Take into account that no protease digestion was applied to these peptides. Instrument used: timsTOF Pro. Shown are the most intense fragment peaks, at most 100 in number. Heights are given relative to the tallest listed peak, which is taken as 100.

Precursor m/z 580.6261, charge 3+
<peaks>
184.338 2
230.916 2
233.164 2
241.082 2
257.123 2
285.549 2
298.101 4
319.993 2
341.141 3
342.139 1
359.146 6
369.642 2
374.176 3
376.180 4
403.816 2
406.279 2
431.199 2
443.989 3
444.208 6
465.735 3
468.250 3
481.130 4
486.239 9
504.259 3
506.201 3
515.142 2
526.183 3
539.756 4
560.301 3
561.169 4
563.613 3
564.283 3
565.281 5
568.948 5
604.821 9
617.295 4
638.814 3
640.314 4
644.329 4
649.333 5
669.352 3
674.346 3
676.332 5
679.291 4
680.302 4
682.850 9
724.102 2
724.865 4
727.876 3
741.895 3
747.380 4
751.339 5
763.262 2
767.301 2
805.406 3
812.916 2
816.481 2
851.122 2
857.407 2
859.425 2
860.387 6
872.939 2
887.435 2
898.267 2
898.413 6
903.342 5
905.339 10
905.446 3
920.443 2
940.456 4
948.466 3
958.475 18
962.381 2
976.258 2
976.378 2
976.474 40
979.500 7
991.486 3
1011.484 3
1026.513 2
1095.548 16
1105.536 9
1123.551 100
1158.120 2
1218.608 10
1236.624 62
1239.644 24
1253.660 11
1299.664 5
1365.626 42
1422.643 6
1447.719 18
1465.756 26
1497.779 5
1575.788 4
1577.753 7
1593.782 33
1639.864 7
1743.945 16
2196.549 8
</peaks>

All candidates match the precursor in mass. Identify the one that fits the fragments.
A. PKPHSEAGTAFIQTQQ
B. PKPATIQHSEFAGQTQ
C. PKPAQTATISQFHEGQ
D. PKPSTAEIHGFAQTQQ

Select A (PKPHSEAGTAFIQTQQ).

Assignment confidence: 98%
Matched peaks: 257.12 is y2-H2O, 376.18 is y3, 486.24 is y4-H2O, 674.35 is b13-NH3++, 676.33 is b6, 682.85 is b13++, 724.87 is b14-NH3++, 747.38 is b7, 812.92 is y15-H2O++, 887.44 is b9-H2O, 905.45 is b9, 958.48 is b10-H2O, 976.47 is b10, 1095.55 is a11, 1105.54 is b11-H2O, 1123.55 is b11, 1218.61 is b12-H2O, 1236.62 is b12, 1447.72 is b14-H2O, 1465.76 is b14, 1575.79 is b15-H2O, 1593.78 is b15